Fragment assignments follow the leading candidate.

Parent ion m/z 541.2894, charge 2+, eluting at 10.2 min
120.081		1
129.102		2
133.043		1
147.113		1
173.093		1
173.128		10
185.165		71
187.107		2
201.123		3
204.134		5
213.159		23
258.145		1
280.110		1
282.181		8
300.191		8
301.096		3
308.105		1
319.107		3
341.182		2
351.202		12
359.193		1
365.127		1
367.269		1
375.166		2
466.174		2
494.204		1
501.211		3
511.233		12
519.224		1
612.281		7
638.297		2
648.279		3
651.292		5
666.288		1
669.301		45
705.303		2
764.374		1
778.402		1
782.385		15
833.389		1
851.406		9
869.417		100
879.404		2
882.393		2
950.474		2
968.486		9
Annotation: y8 (869.417), a2 (185.165), y6 (669.301), b2 (213.159), y7 (782.385), y3 (351.202), y4 (511.233), internal SL-CO (173.128), y8-H2O (851.406), y9 (968.486), b3-H2O (282.181), b3 (300.191), y5 (612.281), y2 (204.134), y6-H2O (651.292), internal SL (201.123), internal GTC(cam) (319.107), internal GTC(cam)-H2O (301.096), y9-H2O (950.474), y2-NH3 (187.107), internal GTC(cam)F (466.174), y1-H2O (129.102), y1 (147.113), internal C(cam)F (308.105), immonium F (120.081), internal C(cam)F-CO (280.110), internal C(cam)FG (365.127), immonium C(cam) (133.043), internal SLGT (359.193), y4-NH3 (494.204), internal SLG (258.145), y7-H2O (764.374)
Top candidate: LVSLGTC(cam)FGK
Confidence in the match: 0.99
Chemical formula: C48H80N12O14S
Calculated mass: 1080.5638 Da
Intensity explained: 94%
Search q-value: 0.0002
Order taken from the database: none

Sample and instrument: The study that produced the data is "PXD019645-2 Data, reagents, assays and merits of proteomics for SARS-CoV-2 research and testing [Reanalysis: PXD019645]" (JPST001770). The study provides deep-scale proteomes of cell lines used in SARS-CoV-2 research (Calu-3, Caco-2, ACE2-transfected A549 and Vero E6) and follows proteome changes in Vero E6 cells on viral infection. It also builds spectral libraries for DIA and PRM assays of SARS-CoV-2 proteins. The peptides come from proteins digested with trypsin. Mass spectrometer used: Orbitrap Fusion Lumos.